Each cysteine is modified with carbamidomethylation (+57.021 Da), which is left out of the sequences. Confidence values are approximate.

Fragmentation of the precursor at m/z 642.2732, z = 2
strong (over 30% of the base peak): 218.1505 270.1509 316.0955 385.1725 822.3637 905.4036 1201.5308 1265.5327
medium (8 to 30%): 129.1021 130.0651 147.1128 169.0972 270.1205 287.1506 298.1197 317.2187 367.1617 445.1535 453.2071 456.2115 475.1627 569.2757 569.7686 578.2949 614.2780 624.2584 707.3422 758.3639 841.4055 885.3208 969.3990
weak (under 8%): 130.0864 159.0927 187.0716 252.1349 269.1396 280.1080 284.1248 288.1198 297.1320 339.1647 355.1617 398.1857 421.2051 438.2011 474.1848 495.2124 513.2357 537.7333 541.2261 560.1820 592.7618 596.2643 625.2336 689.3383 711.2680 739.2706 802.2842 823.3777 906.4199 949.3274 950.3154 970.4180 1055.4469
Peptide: QWM(+15.99)DENM(+15.99)VAK - 0.99
Elemental formula: C53H82N14O19S2; Calculated monoisotopic mass: 1282.5322 Da; Mass error: -0.3 ppm; Share of listed intensity explained: 36%; Bond coverage: 7 of 9; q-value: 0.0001; Order not fixed by the main ion series: Q1-W2, N6-M7
Ion assignments:
ion	m/z
y(1)	147.1128
y(2)	218.1505
y(3)	317.2187
y(5)	578.2949
y(6)	707.3422
y(7)	822.3637
y(8)	969.3990
y(1)-H2O	129.1021
y(1)-NH3	130.0864
y(6)-H2O	689.3383
y(7)-CH4SO	758.3639
y(8)-CH4SO	905.4036
b(2)-H2O	297.1320
b(2)-NH3	298.1197
b(3)-CH4SO	398.1857
b(3)-NH3	445.1535
b(4)-NH3	560.1820
b(6)-H2O	802.2842
b(7)-H2O	949.3274
b(7)-NH3	950.3154
a(2)	287.1506
imm. W	159.0927

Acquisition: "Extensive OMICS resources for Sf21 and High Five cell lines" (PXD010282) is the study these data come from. The study's record names Spodoptera frugiperda and Trichoplusia ni. The sample: strain: High Five; material: cells; extract: tryptic peptides, high pH reversed-phase prefractionated; method: MaxQuant Andromeda peak list, HCD FTMS. The protease used was trypsin. Fragment peaks have been charge-reduced to 1+ wherever their charge could be determined.